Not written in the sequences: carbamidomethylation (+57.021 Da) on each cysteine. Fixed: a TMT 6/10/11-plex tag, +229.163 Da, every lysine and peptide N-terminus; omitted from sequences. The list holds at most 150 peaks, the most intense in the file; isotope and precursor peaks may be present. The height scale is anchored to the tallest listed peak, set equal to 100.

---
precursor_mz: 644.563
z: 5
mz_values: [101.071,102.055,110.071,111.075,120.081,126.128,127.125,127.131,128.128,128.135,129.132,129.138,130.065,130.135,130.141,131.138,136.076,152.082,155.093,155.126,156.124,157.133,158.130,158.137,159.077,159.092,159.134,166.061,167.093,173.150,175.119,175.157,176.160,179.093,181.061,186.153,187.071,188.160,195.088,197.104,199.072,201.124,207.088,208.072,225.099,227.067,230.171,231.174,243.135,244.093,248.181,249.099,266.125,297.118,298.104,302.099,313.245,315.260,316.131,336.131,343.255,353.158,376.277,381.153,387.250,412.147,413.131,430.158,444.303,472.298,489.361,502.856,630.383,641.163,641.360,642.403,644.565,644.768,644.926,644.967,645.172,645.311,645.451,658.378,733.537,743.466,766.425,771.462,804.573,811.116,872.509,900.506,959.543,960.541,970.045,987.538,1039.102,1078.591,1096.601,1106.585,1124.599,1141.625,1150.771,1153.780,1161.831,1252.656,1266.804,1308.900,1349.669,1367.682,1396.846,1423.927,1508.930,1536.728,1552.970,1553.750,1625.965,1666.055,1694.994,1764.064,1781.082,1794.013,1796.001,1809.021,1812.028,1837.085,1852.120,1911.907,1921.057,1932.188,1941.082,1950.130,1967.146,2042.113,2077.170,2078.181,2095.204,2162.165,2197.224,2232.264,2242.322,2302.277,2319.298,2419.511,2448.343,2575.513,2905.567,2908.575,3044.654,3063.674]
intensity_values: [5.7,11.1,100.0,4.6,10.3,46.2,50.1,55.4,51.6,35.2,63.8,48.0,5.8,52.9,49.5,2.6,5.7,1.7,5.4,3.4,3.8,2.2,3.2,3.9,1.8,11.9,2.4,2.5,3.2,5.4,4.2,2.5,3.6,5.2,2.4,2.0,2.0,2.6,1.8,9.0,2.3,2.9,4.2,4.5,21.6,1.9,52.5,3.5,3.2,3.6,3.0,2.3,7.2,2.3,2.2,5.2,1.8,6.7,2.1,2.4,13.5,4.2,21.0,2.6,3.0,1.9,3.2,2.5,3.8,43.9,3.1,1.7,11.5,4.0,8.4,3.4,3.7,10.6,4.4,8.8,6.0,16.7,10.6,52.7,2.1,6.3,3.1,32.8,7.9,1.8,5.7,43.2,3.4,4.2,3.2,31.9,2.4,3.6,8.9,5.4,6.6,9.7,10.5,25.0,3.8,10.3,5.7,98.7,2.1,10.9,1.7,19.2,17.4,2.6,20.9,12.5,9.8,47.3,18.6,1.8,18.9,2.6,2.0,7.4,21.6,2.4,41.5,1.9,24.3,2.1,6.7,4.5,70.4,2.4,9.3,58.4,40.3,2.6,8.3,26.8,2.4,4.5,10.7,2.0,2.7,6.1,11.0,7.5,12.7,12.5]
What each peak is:
mz,ion
376.277,y1 +K
733.537,y2 +K
804.573,y3 +A
1161.831,y4 +K
1308.900,y5 +F
1423.927,y6 +D
1552.970,y7 +E
1666.055,y8 +I
1781.082,y9 +D
1852.120,y10 +A
1967.146,y11 +D
2095.204,y12 +Q
2232.264,y13 +H
2319.298,y14 +S
2448.343,y15 +E
343.255,b1 +I
472.298,b2 +E
658.378,b3 +W
771.462,b4 +L
900.506,b5 +E
987.538,b6 +S
1124.599,b7 +H
1252.656,b8 +Q
1367.682,b9 +D
1553.750,b11 +AD
1764.064,y9-17
1950.130,y11-17
2078.181,y12-17
1039.102,y12-18(2+)
2302.277,y14-17
1106.585,b7-18
1349.669,b9-18
1536.728,b11-17
315.260,a1
444.303,a2
630.383,a3
743.466,a4
872.509,a5
959.543,a6
1096.601,a7
641.163,precursor-17(5+)
644.565,precursor(5+)
159.077,int(DA-28)
187.071,int(DA)
197.104,int(SH-28)
207.088,int(SH-18)
225.099,int(SH)
243.135,int(LE)
244.093,int(QD)
266.125,int(HQ)
302.099,int(DAD)
316.131,int(EW)
353.158,int(SHQ)
381.153,int(HQD)
430.158,int(QDAD)
101.071,imm Q
102.055,imm E
110.071,imm H
120.081,imm F
159.092,imm W
230.171,tag ion
126.128,reporter ion
127.125,reporter ion
127.131,reporter ion
128.128,reporter ion
128.135,reporter ion
129.132,reporter ion
129.138,reporter ion
130.135,reporter ion
130.141,reporter ion
131.138,reporter ion
111.075,imm H iso1
231.174,tag ion iso1
641.360,precursor-17(5+) iso1
644.768,precursor(5+) iso1
644.967,precursor(5+) iso2
645.172,precursor(5+) iso3
Leading candidate: IEWLESHQDADIEDFKAKK [99%]
Mods: only the fixed ones | Calculated mass: 3217.7795 Da | Protein: Endoplasmic reticulum chaperone BiP (HSPA5, P11021) | Residues: 602-620

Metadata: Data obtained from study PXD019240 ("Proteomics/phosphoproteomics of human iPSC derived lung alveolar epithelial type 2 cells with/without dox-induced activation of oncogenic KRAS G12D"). Organism of origin: Homo sapiens. The sample: strain: iPSC line with NKX2-1 GFP and SFTPC tdTomato reporters; material: iPSC-derived alveolar epithelial type 2 cells; genotype: doxycycline-inducible KRAS G12D in AAVS1; extract: whole proteome; tmt mix: doxycycline vs vehicle. The enzyme used for digestion was trypsin. The instrument was Q Exactive HF-X. Peaks come from MaxQuant's processed lists, in which most multiply charged fragments are given as 1+.